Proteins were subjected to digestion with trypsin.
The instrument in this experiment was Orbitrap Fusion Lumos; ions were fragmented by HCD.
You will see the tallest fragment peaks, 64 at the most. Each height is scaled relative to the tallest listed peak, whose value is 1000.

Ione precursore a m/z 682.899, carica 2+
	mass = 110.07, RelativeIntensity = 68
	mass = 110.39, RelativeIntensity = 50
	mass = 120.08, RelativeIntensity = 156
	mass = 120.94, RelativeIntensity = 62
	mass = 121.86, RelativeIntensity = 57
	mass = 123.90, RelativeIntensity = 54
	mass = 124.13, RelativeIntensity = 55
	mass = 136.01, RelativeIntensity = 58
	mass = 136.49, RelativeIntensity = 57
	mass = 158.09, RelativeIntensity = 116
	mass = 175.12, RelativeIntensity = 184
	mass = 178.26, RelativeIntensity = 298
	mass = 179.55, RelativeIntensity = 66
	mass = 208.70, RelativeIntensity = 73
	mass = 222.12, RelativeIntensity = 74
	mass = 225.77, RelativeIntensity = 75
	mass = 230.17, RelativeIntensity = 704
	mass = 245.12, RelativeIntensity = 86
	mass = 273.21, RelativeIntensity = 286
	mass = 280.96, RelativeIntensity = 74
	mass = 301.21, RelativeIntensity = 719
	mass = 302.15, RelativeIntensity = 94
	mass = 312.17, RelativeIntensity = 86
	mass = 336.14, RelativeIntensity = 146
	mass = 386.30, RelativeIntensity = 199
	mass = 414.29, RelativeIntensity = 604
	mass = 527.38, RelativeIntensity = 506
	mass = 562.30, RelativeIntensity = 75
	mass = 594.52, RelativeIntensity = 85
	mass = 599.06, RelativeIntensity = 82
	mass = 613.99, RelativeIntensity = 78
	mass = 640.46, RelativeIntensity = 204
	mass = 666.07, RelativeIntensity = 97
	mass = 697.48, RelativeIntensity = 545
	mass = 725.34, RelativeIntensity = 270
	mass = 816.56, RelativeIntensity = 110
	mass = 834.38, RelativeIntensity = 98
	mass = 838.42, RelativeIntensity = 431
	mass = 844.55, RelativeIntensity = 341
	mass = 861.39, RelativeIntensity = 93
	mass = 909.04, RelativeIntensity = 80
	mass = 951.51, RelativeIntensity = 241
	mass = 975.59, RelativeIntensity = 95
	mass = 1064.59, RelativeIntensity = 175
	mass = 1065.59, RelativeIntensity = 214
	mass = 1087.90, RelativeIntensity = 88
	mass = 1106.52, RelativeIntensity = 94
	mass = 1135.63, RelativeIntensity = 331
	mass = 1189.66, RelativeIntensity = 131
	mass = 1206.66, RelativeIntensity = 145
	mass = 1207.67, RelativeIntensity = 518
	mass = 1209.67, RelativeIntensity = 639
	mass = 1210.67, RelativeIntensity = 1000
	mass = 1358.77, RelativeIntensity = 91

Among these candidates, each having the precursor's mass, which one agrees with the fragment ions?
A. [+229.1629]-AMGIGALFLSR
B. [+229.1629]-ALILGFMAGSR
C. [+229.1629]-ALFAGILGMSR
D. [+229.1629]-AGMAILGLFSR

Answer: B
Ion types: b and y; matched: 3 for A, 12 for B, 5 for C and 3 for D.

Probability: 0.99
Peak identities: 175.12 is y1+ +R, 725.34 is y7+, 838.42 is y8+ +L, 951.51 is y9+ +I, 1064.59 is y10+ +L, 301.21 is b1+ +[+229.1629]-A, 414.29 is b2+ +L, 527.38 is b3+ +I, 640.46 is b4+ +L, 697.48 is b5+ +G, 844.55 is b6+ +F, 975.59 is b7+ +M, 158.09 is y1-NH3+, 245.12 is y2-NH3+, 302.15 is y3-NH3+, 273.21 is a1+, 386.30 is a2+, 816.56 is a6+, 336.14 is internal GFM, 120.08 is imm(F), 230.17 is tag ion, 1065.59 is y10+ isotope